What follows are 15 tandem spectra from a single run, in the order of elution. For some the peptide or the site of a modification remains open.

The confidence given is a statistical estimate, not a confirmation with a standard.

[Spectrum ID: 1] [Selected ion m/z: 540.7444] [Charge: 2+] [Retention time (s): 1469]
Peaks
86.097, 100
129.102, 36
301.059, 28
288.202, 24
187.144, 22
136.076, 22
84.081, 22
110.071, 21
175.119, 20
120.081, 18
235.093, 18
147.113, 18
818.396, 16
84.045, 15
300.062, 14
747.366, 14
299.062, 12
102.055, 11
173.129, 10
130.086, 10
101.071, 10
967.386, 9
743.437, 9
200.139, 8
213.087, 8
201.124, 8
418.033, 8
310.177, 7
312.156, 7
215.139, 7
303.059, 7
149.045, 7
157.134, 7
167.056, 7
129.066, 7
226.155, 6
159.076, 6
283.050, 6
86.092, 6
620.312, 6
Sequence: LC[+45.9877]AGASEDIR - 90%
Explained peaks: imm E-H2O 84.05, imm L/I 86.10, imm E 102.06, y1+ 175.12, a2+ 235.09, y2+ 288.20, y7+ 747.37, y8+ 818.40, y9+ 967.39

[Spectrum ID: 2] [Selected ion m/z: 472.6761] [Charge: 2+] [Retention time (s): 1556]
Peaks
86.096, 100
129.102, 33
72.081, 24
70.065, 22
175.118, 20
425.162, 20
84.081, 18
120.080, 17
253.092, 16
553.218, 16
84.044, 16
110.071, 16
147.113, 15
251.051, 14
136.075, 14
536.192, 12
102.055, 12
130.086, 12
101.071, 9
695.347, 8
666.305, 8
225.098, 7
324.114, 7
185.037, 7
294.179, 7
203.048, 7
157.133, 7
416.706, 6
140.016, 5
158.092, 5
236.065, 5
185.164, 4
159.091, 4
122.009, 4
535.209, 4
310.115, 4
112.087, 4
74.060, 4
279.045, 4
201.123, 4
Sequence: EC[+45.9877]LQTC[+45.9877]R - 90%
Explained peaks: imm T 74.06, imm E-H2O 84.04, imm L/I 86.10, imm Q 101.07, a1+ 102.06, imm R-NH3 112.09, y1-NH3+ 158.09, y1+ 175.12, a2+ 251.05, b2+ 279.05, y2+ 324.11, y3+ 425.16, y4-H2O+ 535.21, y4-NH3+ 536.19, y4+ 553.22, y5+ 666.31

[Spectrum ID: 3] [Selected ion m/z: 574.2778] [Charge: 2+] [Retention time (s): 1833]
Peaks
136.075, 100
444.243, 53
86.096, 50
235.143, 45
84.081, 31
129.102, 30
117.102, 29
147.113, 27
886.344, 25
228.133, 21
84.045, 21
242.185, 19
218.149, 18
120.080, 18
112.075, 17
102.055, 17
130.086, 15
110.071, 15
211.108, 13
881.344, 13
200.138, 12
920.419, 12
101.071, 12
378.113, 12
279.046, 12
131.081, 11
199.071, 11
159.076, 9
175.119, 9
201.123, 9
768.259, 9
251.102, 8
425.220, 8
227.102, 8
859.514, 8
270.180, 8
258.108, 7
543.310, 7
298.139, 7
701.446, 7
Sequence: VQC[+45.9877]EVVPEAK - 90%
Explained peaks: imm E-H2O 84.05, imm K-NH3 84.08, imm Q 101.07, imm E 102.06, y1-H2O+ 129.10, y1-NH3+ 130.09, y1+ 147.11, a2+ 200.14, y2-NH3+ 201.12, b2-NH3+ 211.11, y2+ 218.15, b2+ 228.13, internal PEA 298.14, internal C[+45.9877]EV 378.11, y4+ 444.24, y5+ 543.31, y8+ 920.42

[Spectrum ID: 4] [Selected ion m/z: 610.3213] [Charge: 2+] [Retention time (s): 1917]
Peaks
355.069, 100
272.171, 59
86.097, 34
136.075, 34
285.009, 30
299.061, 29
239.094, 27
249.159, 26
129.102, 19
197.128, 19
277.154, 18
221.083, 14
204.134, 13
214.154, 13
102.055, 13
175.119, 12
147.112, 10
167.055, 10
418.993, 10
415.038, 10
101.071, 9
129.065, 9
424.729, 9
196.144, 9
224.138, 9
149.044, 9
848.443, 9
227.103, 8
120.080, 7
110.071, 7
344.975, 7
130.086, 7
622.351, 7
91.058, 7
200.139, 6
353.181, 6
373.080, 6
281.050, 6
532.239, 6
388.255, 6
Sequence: QLEPEYAALGK via the M+1 peak - 80%
Explained peaks: imm L/I 86.10, a1+ 101.07, imm E 102.06, y1-H2O+ 129.10, y1-NH3+ 130.09, imm Y 136.08, y1+ 147.11, y2+ 204.13, a2+ 214.15, b2-H2O+ 224.14, b3-H2O+ 353.18, y4+ 388.26, y8++ 424.73, internal PEYAA 532.24, y6+ 622.35, y8+ 848.44

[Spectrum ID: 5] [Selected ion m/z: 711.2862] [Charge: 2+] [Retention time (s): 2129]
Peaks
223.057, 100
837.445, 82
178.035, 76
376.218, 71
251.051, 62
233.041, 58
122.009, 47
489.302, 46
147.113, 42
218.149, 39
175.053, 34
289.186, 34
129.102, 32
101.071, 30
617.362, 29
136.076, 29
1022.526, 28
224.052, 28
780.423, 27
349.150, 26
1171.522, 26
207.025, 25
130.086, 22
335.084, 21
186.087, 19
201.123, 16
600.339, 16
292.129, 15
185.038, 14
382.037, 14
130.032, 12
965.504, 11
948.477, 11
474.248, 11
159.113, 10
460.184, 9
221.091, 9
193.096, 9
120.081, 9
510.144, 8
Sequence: C[+45.9877]TC[+45.9877]GQGYQLSAAK - 90%
Explained peaks: imm Q 101.07, a1+ 122.01, y1-H2O+ 129.10, y1-NH3+ 130.09, imm Y 136.08, y1+ 147.11, internal GQ 186.09, internal GY-CO 193.10, y2-NH3+ 201.12, internal C[+45.9877]G 207.03, y2+ 218.15, internal GY 221.09, a2+ 223.06, b2-H2O+ 233.04, b2+ 251.05, y3+ 289.19, internal YQ 292.13, internal C[+45.9877]GQ 335.08, internal QGY 349.15, y4+ 376.22, b3-H2O+ 382.04, y9-H2O++ 474.25, y5+ 489.30, y6-NH3+ 600.34, y6+ 617.36, y7+ 780.42, y8+ 837.45, y9-NH3+ 948.48, y9+ 965.50, y10+ 1022.53, y11+ 1171.52

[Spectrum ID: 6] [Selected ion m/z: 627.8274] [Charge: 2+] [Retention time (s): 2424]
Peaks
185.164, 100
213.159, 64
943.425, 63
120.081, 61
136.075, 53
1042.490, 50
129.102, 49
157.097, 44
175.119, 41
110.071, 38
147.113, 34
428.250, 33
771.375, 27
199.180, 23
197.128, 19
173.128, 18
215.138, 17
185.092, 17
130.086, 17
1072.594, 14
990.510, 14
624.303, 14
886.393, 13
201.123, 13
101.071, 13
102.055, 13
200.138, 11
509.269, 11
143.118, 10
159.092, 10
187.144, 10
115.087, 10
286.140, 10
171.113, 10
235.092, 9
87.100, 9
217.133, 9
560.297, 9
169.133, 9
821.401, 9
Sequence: VLVGDFTQGYR - 99%
PTMs: none | Bonds covered: 6 of 10
Explained peaks: imm Q 101.07, imm F 120.08, internal VG-CO 129.10, imm Y 136.08, internal VG 157.10, y1+ 175.12, a2+ 185.16, b2+ 213.16, y5+ 624.30, y6+ 771.38, y7+ 886.39, y8+ 943.43, y9+ 1042.49

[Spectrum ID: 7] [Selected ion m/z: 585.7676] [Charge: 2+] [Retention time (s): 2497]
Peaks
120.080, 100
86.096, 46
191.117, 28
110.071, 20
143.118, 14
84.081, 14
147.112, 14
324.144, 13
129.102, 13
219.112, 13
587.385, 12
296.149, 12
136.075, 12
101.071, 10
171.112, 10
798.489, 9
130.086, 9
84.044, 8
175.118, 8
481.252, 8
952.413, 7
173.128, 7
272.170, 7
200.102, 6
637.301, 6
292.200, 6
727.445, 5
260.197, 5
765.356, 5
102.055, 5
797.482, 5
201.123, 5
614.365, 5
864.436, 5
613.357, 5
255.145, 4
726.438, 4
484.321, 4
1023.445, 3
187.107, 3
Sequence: FASGGC[+45.9877]DNLIK - 90%
Explained peaks: imm K-NH3 84.08, imm L/I 86.10, imm F 120.08, y1-H2O+ 129.10, y1-NH3+ 130.09, y1+ 147.11, a2+ 191.12, b2+ 219.11, y2+ 260.20, y9+ 952.41, y10+ 1023.45

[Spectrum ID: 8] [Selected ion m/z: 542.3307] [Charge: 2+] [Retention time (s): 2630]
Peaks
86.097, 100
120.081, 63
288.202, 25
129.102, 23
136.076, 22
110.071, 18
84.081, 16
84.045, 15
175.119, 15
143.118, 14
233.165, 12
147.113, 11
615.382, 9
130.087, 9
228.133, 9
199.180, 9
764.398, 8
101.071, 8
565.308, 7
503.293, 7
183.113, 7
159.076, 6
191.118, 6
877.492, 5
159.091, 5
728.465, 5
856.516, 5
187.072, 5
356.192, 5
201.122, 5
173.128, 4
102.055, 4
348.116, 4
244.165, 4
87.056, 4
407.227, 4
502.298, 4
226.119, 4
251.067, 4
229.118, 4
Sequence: LNQILVDIR - 99%
PTMs: none | Bonds covered: 6 of 8
Explained peaks: imm Q-NH3 84.05, imm L/I 86.10, imm N 87.06, imm Q 101.07, y1+ 175.12, b2+ 228.13, y2+ 288.20, b3+ 356.19, y4+ 502.30, y5+ 615.38, y6+ 728.47, y7+ 856.52

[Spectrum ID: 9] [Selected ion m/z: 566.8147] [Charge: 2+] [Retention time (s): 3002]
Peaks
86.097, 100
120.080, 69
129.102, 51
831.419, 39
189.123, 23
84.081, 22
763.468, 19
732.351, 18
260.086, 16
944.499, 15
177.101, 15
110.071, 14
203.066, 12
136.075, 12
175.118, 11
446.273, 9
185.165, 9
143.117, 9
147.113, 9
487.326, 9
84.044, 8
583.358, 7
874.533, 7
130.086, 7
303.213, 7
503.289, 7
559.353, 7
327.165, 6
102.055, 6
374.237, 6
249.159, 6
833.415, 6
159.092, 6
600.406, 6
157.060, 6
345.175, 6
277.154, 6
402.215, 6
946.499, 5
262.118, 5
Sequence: IKGVGGAC[+45.9877]VLVA - 90%
Explained peaks: imm K-NH3 84.08, imm L/I 86.10, y2+ 189.12, b7+ 583.36, b8+ 732.35, b9+ 831.42, b10+ 944.50

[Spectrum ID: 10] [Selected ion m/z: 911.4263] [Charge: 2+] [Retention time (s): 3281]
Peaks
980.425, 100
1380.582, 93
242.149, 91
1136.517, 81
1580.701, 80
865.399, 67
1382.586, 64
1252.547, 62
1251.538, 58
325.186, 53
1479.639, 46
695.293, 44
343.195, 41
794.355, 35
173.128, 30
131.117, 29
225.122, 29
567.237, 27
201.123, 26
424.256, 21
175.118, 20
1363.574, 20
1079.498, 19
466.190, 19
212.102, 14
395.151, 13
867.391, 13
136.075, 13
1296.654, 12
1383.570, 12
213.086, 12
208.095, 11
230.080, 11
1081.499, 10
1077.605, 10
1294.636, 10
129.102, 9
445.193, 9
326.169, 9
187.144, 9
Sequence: LQTVEDGVDAVQTAC[+45.9877]AR - 90%
Explained peaks: internal TV-CO 173.13, y1+ 175.12, internal TV 201.12, b2-NH3+ 225.12, b2+ 242.15, b3-H2O+ 325.19, b3-NH3+ 326.17, b3+ 343.20, y3+ 395.15, b4-H2O+ 424.26, internal TVED 445.19, y4+ 466.19, y5+ 567.24, y6+ 695.29, y7+ 794.36, y8+ 865.40, y9+ 980.43, y10+ 1079.50, y11+ 1136.52, y12+ 1251.54, y12+ 13C 1252.55, y13-NH3+ 1363.57, y13+ 1380.58, y14+ 1479.64, y15+ 1580.70

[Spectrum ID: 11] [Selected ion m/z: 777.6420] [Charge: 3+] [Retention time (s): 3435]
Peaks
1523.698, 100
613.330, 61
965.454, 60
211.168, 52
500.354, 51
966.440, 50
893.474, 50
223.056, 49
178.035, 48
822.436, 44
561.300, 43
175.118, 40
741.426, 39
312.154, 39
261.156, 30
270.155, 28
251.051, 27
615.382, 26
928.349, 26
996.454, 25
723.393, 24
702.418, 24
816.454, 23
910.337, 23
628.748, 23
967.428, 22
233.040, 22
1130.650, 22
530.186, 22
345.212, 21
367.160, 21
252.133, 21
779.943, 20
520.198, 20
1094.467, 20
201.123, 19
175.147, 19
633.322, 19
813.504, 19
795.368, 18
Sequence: C[+45.9877]TC[+45.9877]SPSHPQDAFC[+45.9877]NSDIVIR - 90%
Explained peaks: y1+ 175.12, a2+ 223.06, b2-H2O+ 233.04, b2+ 251.05, y4+ 500.35, y5+ 615.38, y6+ 702.42, y7+ 816.45, y8+ 965.45, y17++ 966.44, y13+ 1523.70

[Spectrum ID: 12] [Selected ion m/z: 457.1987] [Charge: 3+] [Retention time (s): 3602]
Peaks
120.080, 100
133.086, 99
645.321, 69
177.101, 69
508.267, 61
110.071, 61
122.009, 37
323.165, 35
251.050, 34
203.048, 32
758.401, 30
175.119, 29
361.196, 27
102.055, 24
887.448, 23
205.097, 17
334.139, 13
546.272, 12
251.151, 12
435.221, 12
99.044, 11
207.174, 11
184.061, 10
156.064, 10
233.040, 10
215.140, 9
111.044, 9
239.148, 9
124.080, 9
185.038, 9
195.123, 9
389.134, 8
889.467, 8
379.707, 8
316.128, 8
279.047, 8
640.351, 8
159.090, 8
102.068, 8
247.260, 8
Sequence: C[+45.9877]EGFELHFWR - 90%
Explained peaks: imm E 102.06, imm H 110.07, imm F 120.08, a1+ 122.01, imm W 159.09, y1+ 175.12, internal GF-CO 177.10, internal GF 205.10, a2+ 251.05, internal LH 251.15, b2+ 279.05, internal EGF-H2O 316.13, y4++ 323.17, internal EGF 334.14, y2+ 361.20, y5++ 379.71, y6-H2O++ 435.22, y3+ 508.27, y8++ 546.27, y4+ 645.32, y5+ 758.40, y6+ 887.45

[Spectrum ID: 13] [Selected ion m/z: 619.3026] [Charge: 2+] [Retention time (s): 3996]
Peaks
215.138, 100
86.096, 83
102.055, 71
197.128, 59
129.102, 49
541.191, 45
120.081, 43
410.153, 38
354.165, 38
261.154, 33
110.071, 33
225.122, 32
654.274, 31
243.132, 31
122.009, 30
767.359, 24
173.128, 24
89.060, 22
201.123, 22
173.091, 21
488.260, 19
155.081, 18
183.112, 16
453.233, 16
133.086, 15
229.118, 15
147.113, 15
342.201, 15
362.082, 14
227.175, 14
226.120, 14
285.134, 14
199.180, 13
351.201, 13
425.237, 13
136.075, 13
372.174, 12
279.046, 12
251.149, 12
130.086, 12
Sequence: ELEVLLMC[+45.9877]NK - 90%
Explained peaks: imm L/I 86.10, a1+ 102.06, y1-H2O+ 129.10, y1-NH3+ 130.09, y1+ 147.11, internal LL-CO 199.18, internal EV-CO 201.12, a2+ 215.14, b2-H2O+ 225.12, internal LL 227.18, internal EV 229.12, b2+ 243.13, y2+ 261.15, internal LEV 342.20, b3-H2O+ 354.17, b3+ 372.17, y3+ 410.15, b4-H2O+ 453.23, y4+ 541.19, y5+ 654.27, y6+ 767.36

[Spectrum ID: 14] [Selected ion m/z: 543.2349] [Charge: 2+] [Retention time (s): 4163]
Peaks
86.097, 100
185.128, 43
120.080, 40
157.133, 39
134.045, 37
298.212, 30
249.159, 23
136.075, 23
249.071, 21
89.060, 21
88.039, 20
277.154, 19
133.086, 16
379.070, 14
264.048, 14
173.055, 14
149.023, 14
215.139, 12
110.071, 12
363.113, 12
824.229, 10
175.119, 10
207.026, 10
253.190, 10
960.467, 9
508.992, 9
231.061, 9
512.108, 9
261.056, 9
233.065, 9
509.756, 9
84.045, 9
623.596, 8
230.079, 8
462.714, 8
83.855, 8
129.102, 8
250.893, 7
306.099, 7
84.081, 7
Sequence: ALLYLC[+45.9877]GGDD - 90%
Explained peaks: imm L/I 86.10, imm D 88.04, y1+ 134.05, imm Y 136.08, a2+ 157.13, internal GD 173.06, b2+ 185.13, internal C[+45.9877]G 207.03, internal GGD 230.08, y2-H2O+ 231.06, y2+ 249.07, internal LY-CO 249.16, internal C[+45.9877]GG 264.05, internal LY 277.15, b3+ 298.21, y4+ 363.11, y5+ 512.11

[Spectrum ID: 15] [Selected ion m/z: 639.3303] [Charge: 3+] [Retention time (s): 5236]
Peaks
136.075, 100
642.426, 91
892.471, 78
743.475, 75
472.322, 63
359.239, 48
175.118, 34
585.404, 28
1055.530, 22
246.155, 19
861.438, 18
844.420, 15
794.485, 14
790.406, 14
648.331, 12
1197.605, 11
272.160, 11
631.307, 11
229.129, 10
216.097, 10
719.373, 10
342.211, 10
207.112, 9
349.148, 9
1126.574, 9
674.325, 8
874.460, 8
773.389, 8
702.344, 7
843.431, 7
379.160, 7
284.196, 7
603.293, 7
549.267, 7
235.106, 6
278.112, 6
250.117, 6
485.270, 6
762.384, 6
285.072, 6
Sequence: VGLTNYAAAYC[+45.9877]TGLLLAR - 90%
Explained peaks: imm Y 136.08, y1+ 175.12, internal YA-CO 207.11, internal TN 216.10, y2-NH3+ 229.13, internal YA 235.11, y2+ 246.16, internal NY-CO 250.12, internal GLT 272.16, internal NY 278.11, internal GLL 284.20, y3-NH3+ 342.21, internal NYA 349.15, y3+ 359.24, internal TNY 379.16, y4+ 472.32, b5+ 485.27, y5+ 585.40, b6-NH3+ 631.31, y6+ 642.43, b6+ 648.33, b7-NH3+ 702.34, b7+ 719.37, y7+ 743.48, b8+ 790.41, b9-H2O+ 843.43, b9-NH3+ 844.42, b9+ 861.44, y8-H2O+ 874.46, y8+ 892.47, y9+ 1055.53, y10+ 1126.57, y11+ 1197.61

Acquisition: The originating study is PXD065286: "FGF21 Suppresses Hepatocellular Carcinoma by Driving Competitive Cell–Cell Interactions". This one is from Canis lupus familiaris. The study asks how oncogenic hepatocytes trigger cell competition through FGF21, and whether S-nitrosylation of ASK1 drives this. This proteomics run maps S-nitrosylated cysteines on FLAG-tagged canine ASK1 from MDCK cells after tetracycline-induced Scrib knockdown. MDCK cells with Tet-induced Scrib shRNA, biotin-switch assay, S-nitrosylated cysteines labelled with iodoTMT, anti-FLAG immunoprecipitation of ASK1, tryptic digestion, LC-MS/MS on Q Exactive. Cleavage enzyme: trypsin. Source instrument: Q Exactive.